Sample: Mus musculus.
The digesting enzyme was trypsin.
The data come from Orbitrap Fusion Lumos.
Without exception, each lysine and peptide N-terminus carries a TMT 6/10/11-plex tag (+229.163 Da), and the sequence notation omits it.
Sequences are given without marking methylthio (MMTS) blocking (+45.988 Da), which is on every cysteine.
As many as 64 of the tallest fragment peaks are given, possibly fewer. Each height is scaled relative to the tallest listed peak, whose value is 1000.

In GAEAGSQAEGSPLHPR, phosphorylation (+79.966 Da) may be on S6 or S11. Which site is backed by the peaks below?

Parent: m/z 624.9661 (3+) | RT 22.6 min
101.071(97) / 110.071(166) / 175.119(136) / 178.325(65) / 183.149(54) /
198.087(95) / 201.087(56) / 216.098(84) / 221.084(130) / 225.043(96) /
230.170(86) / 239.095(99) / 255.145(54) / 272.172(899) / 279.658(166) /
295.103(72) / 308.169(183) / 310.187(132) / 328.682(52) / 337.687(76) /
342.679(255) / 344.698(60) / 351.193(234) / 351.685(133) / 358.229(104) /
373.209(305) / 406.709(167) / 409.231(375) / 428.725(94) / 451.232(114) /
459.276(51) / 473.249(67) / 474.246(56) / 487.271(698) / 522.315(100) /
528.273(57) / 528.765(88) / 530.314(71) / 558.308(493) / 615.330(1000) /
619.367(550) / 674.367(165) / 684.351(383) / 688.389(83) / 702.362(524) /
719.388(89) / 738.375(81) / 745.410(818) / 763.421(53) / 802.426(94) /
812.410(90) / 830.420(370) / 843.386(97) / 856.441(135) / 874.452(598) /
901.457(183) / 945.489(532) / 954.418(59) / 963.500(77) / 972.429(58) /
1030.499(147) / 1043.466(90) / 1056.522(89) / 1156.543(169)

The residue carrying it is S11: GAEAGSQAEGS[Phospho]PLHPR. b6 at 702.362, b7 at 830.420 and b8 at 901.457 can be matched with the modification on S11, but not with it on S6.

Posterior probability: 99%
Fragment annotation: imm Q (101.071), imm H (110.071), y1 (175.119), int SQ-H2O (198.087), int AE (201.087), int SQ (216.098), cleaved tag (230.170), y2-NH3 (255.145), y2 (272.172), y5++ (310.187), y6-H3PO4++ (344.698), b2 (358.229), y7-H3PO4++ (373.209), y3 (409.231), a3 (459.276), y9-H3PO4++ (473.249), b3 (487.271), y4 (522.315), a4 (530.314), b4 (558.308), b5 (615.330), y5 (619.367), a6 (674.367), b6-H2O (684.351), y6-H3PO4 (688.389), b6 (702.362), y7-H3PO4 (745.410), a7 (802.426), b7-H2O (812.410), b7 (830.420), y7 (843.386), y8-H3PO4 (874.452), b8 (901.457), y9-H3PO4 (945.489), y8-H2O (954.418), y8 (972.429), b9 (1030.499), y9 (1043.466), b11-H3PO4 (1156.543)